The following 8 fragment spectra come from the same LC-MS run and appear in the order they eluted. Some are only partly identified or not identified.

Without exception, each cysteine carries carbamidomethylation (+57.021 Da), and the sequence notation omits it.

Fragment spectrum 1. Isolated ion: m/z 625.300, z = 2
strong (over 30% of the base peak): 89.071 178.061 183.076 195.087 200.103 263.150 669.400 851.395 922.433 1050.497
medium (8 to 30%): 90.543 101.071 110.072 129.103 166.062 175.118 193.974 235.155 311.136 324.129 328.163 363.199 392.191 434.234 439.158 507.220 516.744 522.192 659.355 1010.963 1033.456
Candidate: AQQASW(ox)QASTR (prob. 0.70)
Fragment ions: 101.071: Q immonium, 175.118: y1, 183.076: b2-17, 200.103: b2, 311.136: b3-17, 328.163: b3, 363.199: y3, 434.234: y4, 516.744: y9-18^2, 851.395: y7, 922.433: y8, 1033.456: y9-17, 1050.497: y9

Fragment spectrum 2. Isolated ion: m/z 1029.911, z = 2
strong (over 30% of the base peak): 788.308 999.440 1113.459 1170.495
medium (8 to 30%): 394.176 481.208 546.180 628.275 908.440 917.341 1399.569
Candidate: SDNNDIDNGPVECFSSCK with an M+1 precursor (prob. 0.98)
Explained intensity: 60% | Order taken from the database: S1-D5, D7-N8, G9-V11, S16-K18
Fragment ions: 394.176: y3, 481.208: y4, 546.180: b5, 628.275: y5, 788.308: y6, 917.341: y7, 1170.495: y10, 1399.569: y12

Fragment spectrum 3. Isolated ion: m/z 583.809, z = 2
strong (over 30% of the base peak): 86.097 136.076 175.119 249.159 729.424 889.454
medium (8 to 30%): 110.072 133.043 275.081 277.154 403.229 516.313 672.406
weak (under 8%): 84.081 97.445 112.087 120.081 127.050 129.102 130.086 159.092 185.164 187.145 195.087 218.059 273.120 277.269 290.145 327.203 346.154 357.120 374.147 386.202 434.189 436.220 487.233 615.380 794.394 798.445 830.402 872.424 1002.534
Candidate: YICGGVLLDR with an M+1 precursor (prob. 0.99)
Explained intensity: 89% | Order taken from the database: none
Fragment ions: 86.097: L/I immonium, 112.087: R-17 immonium, 133.043: C(cam) immonium, 136.076: Y immonium, 175.119: y1, 218.059: int CG, 249.159: a2, 273.120: y2-17, 275.081: int CGG, 277.154: b2, 290.145: y2, 327.203: int GGVL, 374.147: int CGGV, 386.202: y3-17, 403.229: y3, 516.313: y4, 615.380: y5, 672.406: y6, 729.424: y7, 872.424: y8-17, 889.454: y8, 1002.534: y9

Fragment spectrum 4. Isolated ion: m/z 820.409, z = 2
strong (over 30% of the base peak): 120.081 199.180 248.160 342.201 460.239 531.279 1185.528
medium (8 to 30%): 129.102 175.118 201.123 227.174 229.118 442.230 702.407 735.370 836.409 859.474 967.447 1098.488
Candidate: ILDISMMTGFAPDTK (prob. 0.99)
Explained intensity: 93% | Order taken from the database: G9-F10, P12-D13, T14-K15
Fragment ions: 120.081: F immonium, 129.102: y1-18, 199.180: a2, 201.123: int IS, 227.174: b2, 229.118: int LD, 248.160: y2, 342.201: b3, 442.230: y4-18, 460.239: y4, 531.279: y5, 735.370: y7, 836.409: y8, 967.447: y9, 1098.488: y10, 1185.528: y11

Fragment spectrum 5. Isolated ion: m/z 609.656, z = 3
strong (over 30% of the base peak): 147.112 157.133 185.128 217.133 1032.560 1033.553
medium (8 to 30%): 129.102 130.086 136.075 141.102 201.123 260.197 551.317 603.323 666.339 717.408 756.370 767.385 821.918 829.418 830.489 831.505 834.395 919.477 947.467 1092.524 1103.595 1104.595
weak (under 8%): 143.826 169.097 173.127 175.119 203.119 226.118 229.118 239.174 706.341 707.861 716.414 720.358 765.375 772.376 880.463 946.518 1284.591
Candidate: ALVEGVDQLLTDYQIK, carrying a sodium ion in place of a proton (+21.982 Da) at an undetermined site (prob. 0.90)
Fragment ions: 129.102: y1-18, 130.086: y1-17, 136.075: Y immonium, 147.112: y1, 157.133: a2, 185.128: b2, 201.123: int VE-28, 229.118: int VE, 260.197: y2, 551.317: y4, 666.339: y5, 706.341: b7, 707.861: y12^2, 767.385: y6, 772.376: y13^2, 821.918: y14^2, 834.395: b8, 880.463: y7, 919.477: a9, 947.467: b9, 1103.595: y9-18, 1104.595: y9-17

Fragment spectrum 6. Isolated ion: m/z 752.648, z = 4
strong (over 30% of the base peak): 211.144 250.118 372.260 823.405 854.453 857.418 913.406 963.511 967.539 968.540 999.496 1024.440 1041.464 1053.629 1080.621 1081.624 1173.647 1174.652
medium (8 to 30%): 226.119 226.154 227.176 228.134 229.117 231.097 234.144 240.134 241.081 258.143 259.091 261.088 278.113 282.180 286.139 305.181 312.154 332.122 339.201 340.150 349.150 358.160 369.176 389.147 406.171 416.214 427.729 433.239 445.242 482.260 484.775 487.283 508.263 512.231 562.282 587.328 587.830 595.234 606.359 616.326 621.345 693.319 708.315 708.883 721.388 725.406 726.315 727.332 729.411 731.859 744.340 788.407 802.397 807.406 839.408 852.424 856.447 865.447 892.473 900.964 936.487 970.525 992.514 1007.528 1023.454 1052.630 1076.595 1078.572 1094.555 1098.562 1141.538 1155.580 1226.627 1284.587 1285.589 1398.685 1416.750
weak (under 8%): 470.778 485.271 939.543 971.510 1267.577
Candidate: KVADALANAAGHLDDLPGALSALSDLH(ox)AHK (prob. 0.20) or KVADALANAAGHLDDLPGALSALSDLHAH(ox)K (prob. 0.20)
The fragments leave the site open.
Fragment ions (best match): 211.144: b2-17, 282.180: b3-17, 485.271: b5, 508.263: y4, 621.345: y5, 731.859: b15^2, 788.407: b16^2, 823.405: y7, 856.447: b18-18^2, 865.447: b18^2, 900.964: b19^2, 936.487: y8, 992.514: b21-17^2, 1007.528: y9, 1094.555: y10

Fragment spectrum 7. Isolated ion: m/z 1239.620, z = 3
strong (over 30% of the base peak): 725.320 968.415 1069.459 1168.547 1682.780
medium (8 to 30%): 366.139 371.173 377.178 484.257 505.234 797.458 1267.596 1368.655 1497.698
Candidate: TIVPICLPNNGLAQELTQAGQETVVTGWGYQSDR with an M+1 precursor (prob. 0.85)
Explained intensity: 97% | Order taken from the database: T1-L7, P8-A19, G20-Q21, G27-W28, G29-Y30, S32-R34
Fragment ions: 371.173: int PIC, 377.178: y3, 484.257: int PICL, 505.234: y4, 725.320: y6, 797.458: b7, 968.415: y8, 1069.459: y9, 1168.547: y10, 1267.596: y11, 1368.655: y12, 1497.698: y13, 1682.780: y15

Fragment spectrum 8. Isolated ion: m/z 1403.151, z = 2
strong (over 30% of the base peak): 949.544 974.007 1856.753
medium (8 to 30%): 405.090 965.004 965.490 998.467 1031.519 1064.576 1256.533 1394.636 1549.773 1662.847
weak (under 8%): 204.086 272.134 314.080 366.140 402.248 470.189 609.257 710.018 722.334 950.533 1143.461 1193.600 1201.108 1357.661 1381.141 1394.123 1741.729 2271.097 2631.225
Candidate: not identified

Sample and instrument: The sample was digested using trypsin. Which instrument? Q Exactive Plus.